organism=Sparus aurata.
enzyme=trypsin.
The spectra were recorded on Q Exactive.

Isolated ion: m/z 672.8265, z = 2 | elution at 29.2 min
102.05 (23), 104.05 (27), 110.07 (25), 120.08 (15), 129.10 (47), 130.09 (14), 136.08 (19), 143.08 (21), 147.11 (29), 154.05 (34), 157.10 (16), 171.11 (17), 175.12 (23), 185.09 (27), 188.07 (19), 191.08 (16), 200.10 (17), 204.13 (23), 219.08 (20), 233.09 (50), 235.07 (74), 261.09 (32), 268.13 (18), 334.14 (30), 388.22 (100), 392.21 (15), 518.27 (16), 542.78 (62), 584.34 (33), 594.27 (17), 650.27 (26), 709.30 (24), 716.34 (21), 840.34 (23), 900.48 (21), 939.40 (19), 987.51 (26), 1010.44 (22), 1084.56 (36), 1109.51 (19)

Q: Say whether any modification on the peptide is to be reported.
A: No, none.

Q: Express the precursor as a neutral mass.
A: In daltons, 1343.638, from (m/z − 1.00728) × 2.

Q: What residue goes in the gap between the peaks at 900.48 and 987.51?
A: Taking the difference yields 87.03, in agreement with serine (S), residue mass 87.03.

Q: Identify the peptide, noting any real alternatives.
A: MEPSTQSPVPSGK
Estimated probability: 0.99

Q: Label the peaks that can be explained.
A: 147.11 (y1); 204.13 (y2); 388.22 (y4); 584.34 (y6); 900.48 (y9); 987.51 (y10); 1084.56 (y11); 542.78 (y11^2+); 261.09 (b2); 129.10 (y1-H2O); 130.09 (y1-NH3); 233.09 (a2); 157.10 (internal PS-CO); 185.09 (internal PS); 102.05 (immonium E); 104.05 (immonium M)

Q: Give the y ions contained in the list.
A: y1, y2, y4, y6, y9, y10 and y11.